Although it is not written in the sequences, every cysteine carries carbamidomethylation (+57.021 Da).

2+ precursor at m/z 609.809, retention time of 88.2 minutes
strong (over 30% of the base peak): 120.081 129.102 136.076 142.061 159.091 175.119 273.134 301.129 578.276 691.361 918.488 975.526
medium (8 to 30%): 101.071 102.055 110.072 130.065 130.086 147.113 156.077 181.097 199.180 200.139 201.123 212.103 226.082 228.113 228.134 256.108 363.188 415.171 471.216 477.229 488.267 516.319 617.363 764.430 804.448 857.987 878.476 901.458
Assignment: ENPNFTELVR (confidence 99%)
Modifications: none
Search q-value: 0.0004
Source protein: Fer-1-like protein 4 (Fer1l4, A3KGK3)
Species: Mus musculus
Peak labels: 120.08 [F immonium], 175.12 [y1], 975.53 [y8], 764.43 [y6], 878.48 [y7], 617.36 [y5], 102.06 [a1], 488.27 [y8(2+)], 226.08 [b2-H2O], 516.32 [y4]

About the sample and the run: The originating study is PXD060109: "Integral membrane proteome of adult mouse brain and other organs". Organism: Mus musculus. Sample details: genotype: wild type; material: bladder; extract: integral membrane fraction (carbonate-extracted); time: adult. The enzyme used for digestion was trypsin.